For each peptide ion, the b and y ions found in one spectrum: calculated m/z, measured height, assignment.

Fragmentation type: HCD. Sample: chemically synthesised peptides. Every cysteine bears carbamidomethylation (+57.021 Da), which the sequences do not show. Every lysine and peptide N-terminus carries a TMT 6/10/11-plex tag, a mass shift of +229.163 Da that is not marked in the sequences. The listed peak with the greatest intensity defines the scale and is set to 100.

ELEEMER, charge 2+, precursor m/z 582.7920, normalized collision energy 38
175.119 100 y1
304.162 5 y2
359.213 33 b1
435.202 35 y3
472.297 19 b2
564.245 26 y4
601.339 48 b3
693.287 9 y5
730.382 84 b4
806.371 29 y6
861.423 32 b5
990.465 27 b6

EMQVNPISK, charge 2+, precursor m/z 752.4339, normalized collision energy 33
337.226 2 y4²⁺
359.213 49 b1
376.276 31 y1
463.308 50 y2
490.253 31 b2
576.392 6 y3
618.312 64 b3
673.445 100 y4
717.380 58 b4
787.488 60 y5
831.423 78 b5
886.556 24 y6
928.476 5 b6
1014.615 12 y7
1041.560 12 b7
1128.592 7 b8
1145.655 15 y8

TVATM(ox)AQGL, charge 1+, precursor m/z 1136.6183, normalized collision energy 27
317.182 5 y3
331.218 28 b1
388.219 3 y4
430.286 79 b2
501.323 81 b3
535.254 4 y5
602.371 77 b4
636.302 5 y6
707.339 5 y7
749.406 62 b5
806.408 6 y8
820.444 71 b6
948.502 100 b7
1005.524 30 b8

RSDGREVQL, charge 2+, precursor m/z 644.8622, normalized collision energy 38
386.271 2 b1
401.230 2 b5²⁺
465.751 3 b6²⁺
515.286 2 b7²⁺
579.315 6 b8²⁺
588.330 42 b3
645.352 100 b4
701.394 10 y6
903.453 2 y8

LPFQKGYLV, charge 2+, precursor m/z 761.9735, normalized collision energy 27
231.170 1 y2
343.254 100 b1
440.307 1 b2
536.850 10 b5²⁺
565.360 6 b6²⁺
587.375 4 b3
590.850 33 y8²⁺
646.892 36 b7²⁺
703.434 68 b8²⁺
715.434 4 b4
808.513 5 y5
936.572 2 y6
1083.640 2 y7
1180.693 68 y8

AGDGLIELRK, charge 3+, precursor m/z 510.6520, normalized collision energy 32
266.692 1 y2²⁺
301.207 5 b1
323.234 100 y3²⁺
358.229 2 b2
376.276 16 y1
387.755 2 y4²⁺
444.297 2 y5²⁺
473.256 46 b3
500.839 1 y6²⁺
529.350 82 y7²⁺
530.277 10 b4
577.840 8 b9²⁺
615.374 12 y9²⁺
643.361 21 b5
756.445 7 b6
885.488 16 b7

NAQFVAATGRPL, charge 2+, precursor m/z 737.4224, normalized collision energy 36
229.155 97 y2
343.203 2 y7²⁺
344.213 70 b1
385.256 5 y3
415.250 42 b2
442.277 9 y4
466.272 3 y9²⁺
543.309 66 b3
614.362 14 y6
623.349 100 b10²⁺
671.875 5 b11²⁺
685.399 26 y7
690.377 56 b4
784.468 19 y8
789.446 40 b5
860.483 32 b6
931.536 38 y9
1032.568 7 b8
1059.595 16 y10
1089.589 6 b9
1130.632 20 y11
1245.690 9 b10

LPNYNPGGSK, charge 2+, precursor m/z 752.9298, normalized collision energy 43
337.705 4 y5²⁺
343.254 83 b1
376.276 24 y1
440.307 4 b2
463.308 14 y2
520.329 15 y3
554.350 13 b3
577.351 17 y4
674.403 100 y5
717.413 6 b4
788.446 12 y6
831.456 8 b5
951.510 5 y7
1065.553 2 y8
1162.605 7 y9